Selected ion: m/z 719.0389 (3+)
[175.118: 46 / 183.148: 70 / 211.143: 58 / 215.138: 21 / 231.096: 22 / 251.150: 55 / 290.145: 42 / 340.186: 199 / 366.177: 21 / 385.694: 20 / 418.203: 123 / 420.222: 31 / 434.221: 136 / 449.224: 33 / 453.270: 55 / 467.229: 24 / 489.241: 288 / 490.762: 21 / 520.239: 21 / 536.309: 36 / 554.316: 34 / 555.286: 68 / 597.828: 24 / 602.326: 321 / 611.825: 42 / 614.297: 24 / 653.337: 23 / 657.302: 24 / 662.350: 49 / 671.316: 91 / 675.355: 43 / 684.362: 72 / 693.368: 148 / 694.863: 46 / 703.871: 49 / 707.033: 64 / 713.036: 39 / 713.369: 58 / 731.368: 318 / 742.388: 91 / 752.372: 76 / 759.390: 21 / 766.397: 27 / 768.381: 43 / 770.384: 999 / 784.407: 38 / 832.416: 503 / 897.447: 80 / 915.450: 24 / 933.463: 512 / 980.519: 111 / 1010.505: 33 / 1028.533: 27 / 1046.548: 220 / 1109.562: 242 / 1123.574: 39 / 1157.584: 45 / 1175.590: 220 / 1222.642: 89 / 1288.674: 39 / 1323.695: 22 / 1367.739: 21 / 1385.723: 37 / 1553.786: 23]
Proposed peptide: LHDTFGVPIELTTEIAQDR
Confidence: 99%
Modifications: none
Error: -0.4 ppm
Bonds covered: 17 of 18
Protein's organism: Ferrimicrobium acidiphilum
Measured neutral mass: 2154.095 Da
Explained peaks: b(7) (770.384) | y(8) (933.463) | y(7) (832.416) | y(5) (602.326) | y(6) (731.368) | y(4) (489.241) | b(10) (1109.562) | y(9) (1046.548) | y(10) (1175.590) | int(PIE) (340.186) | y(12)^2 (693.368) | b(8)^2 (434.221) | y(3) (418.203) | b(9) (980.519) | b(6) (671.316) | a(7) (742.388) | b(11) (1222.642) | b(7)-H2O (752.372) | y(12)-H2O^2 (684.362) | int(PI-CO) (183.148) | b(10)^2 (555.286) | p-NH3^3 (713.369) | int(PI) (211.143) | int(PIEL) (453.270) | b(2) (251.150) | b(12)^2 (662.350) | b(13)-H2O^2 (703.871) | y(1) (175.118) | y(10)-H2O (1157.584) | b(11)^2 (611.825) | y(2) (290.145) | p-H2O^3 (713.036) | y(11) (1288.674) | y(12) (1385.723) | int(PIELT) (554.316) | y(9)-H2O (1028.533) | b(5) (614.297) | b(4) (467.229) | y(8)-H2O (915.450) | b(14) (1553.786) | b(12) (1323.695) | int(TE) (231.096) | int(LT) (215.138) | b(9)^2 (490.762) | b(3) (366.177) | b(7)^2 (385.694)

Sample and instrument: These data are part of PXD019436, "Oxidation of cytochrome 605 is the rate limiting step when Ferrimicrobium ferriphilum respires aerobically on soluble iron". Sample organism: Ferrimicrobium acidiphilum DSM 19497. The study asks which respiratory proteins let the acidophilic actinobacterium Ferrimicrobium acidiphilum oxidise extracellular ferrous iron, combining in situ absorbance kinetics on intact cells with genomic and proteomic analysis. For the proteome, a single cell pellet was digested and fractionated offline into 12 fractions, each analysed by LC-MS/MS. Sample conditions: strain: DSM 19497; material: cells. Cleavage enzyme: trypsin. The fragmentation method was HCD, and the measurements were made on Orbitrap Fusion.